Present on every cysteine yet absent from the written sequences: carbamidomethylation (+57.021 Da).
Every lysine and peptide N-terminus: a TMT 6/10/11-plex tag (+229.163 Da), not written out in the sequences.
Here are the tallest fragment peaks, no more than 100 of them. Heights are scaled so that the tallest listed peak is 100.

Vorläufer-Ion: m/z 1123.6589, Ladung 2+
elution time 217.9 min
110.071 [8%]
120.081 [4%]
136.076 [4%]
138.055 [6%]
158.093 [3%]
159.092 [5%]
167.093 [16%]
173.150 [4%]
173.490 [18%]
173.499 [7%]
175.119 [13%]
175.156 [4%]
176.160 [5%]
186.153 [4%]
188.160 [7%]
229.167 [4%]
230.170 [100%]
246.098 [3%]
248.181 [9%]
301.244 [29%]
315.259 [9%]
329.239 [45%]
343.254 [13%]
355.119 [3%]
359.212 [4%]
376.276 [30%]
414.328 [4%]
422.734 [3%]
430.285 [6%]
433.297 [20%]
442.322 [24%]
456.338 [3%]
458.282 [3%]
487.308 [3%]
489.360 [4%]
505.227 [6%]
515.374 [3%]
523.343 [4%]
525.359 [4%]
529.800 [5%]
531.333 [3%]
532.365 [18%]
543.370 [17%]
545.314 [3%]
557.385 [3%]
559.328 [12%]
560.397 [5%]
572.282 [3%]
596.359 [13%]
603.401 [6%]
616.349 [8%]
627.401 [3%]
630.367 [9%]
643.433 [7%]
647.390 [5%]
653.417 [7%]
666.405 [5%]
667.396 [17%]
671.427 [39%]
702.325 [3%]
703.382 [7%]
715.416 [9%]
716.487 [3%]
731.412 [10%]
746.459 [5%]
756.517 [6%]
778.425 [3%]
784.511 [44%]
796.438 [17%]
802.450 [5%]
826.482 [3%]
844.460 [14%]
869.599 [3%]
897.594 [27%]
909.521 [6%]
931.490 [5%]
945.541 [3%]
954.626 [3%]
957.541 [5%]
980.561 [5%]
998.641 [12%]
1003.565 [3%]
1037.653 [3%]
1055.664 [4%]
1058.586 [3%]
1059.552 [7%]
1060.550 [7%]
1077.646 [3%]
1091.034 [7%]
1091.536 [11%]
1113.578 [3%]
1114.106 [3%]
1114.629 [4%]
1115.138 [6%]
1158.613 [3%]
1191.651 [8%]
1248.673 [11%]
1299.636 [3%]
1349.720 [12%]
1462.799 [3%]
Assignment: VLTQLITGPNAIEAYGK, probability 99%
Molecular formula: C97[13C]8H174N22[15N]2O29; Calculated monoisotopic mass: 2245.3088 Da; Mass error: -2.5 ppm; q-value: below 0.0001; Precursor neutral mass: 2245.303 Da
Marked peaks: y1 at 376.28, y2 at 433.30, y3 at 596.36, y4 at 667.40, y5 at 796.44, y6 at 909.52, y7 at 980.56, y9 at 1191.65, y10 at 1248.67, y11 at 1349.72, y12 at 1462.80, b1 at 329.24, b2 at 442.32, b3 at 543.37, b4 at 671.43, b5 at 784.51, b6 at 897.59, b7 at 998.64, b8 at 1055.66, y5-H2O at 778.43, b3-H2O at 525.36, b4-H2O at 653.42, b8-H2O at 1037.65, a1 at 301.24, a2 at 414.33, a3 at 515.37, a4 at 643.43, a5 at 756.52, a6 at 869.60, prec-NH3²⁺ at 1115.14, imm Y at 136.08, cleaved tag at 230.17
Further peaks fit a co-eluting peptide: VTEATITGLIQGEEYSFR (2+, m/z 1122.09): y1 at 175.12, b2 at 430.29, b3 at 559.33, y4 at 572.28, b4 at 630.37, b5 at 731.41, b7 at 945.54

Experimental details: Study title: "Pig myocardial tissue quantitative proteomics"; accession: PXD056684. Species: Sus scrofa domesticus. Digestion: trypsin. Recorded with HCD fragmentation (instrument: Orbitrap Fusion).